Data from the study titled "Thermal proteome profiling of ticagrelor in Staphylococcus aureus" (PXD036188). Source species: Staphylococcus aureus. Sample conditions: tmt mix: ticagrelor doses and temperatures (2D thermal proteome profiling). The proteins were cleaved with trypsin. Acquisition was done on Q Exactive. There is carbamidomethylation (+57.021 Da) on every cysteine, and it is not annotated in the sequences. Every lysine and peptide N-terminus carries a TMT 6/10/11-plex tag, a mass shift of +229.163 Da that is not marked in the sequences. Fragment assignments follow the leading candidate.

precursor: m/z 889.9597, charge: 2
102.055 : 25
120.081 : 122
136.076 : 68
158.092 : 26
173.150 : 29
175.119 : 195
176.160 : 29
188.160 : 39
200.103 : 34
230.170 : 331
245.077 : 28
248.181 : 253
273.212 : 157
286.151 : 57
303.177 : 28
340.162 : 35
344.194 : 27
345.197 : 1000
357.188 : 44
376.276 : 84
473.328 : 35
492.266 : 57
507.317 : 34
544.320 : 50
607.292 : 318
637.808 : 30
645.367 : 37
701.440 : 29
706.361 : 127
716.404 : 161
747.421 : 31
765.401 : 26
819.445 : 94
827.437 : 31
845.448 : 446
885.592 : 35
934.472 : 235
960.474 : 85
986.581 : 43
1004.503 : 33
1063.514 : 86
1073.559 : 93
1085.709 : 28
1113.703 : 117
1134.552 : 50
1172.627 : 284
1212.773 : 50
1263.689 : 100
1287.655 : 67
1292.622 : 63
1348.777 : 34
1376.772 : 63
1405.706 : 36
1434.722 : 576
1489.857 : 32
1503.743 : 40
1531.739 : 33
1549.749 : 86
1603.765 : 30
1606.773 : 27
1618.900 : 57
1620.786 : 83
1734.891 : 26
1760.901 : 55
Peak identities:
  345.197 b1
  1434.722 y13
  845.448 y8
  230.170 cleaved tag
  607.292 b3
  1172.627 y11
  934.472 b6
  175.119 y1
  716.404 y7
  706.361 b4
  120.081 imm. F
  819.445 b5
  1073.559 y10
  1063.514 b7
  960.474 y9
  1287.655 y12
  1292.622 b10
  492.266 b2
  286.151 y2-NH3
  1134.552 b8
  544.320 y5
  357.188 y3-NH3
  645.367 y6
  1405.706 b11
  200.103 int AQ
  827.437 y8-H2O
  245.077 int DE
  303.177 y2
  158.092 y1-NH3
  102.055 imm. E
Sequence: N[Deamidated]FDVLDEATGLAQR, secure
Modified residues: deamidation on N1; Calculated monoisotopic mass: 1777.9049 Da; Intensity explained: 72%; Protein match: Alkyl hydroperoxide reductase C (ahpC, P0A0B5); Residues: 109-122; Protein's organism: Staphylococcus aureus; Neutral mass: 1777.905 Da; Order not fixed by the main ion series: none